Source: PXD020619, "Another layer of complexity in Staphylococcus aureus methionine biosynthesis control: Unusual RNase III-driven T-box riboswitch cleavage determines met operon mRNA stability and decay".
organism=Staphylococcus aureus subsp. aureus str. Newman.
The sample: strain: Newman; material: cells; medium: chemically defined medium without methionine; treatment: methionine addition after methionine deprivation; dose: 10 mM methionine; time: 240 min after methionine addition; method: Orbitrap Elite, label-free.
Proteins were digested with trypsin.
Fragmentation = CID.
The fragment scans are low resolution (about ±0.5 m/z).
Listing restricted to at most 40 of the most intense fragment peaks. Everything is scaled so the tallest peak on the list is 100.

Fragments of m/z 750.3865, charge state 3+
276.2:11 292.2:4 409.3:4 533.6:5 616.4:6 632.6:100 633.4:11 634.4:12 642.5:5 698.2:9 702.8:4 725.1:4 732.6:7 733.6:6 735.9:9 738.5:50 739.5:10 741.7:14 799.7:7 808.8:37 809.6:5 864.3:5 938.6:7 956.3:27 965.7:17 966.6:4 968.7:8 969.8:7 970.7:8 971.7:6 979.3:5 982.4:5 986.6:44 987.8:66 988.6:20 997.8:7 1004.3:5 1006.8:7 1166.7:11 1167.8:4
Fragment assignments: y11++ (632.6), b18++ (987.8), y6 (738.5), b9 (986.6), y15++ (808.8), y18++ (965.7), b5 (634.4), y10 (1166.7), y2 (276.2), y6 13C (739.5), b13-H2O++ (698.2), b9-H2O (968.7), y8 (938.6), b5-H2O (616.4), a2 (292.2), y10 13C (1167.8)
Rank 1: [Carbamidomethyl]-VYGKEPPGTPPMTVPHLDTR
Certainty: 20%
Close rivals: VYGK[Carbamidomethyl]EPPGTPPMTVPHLDTR (prob. 10%)
These differ only in where the modification sits.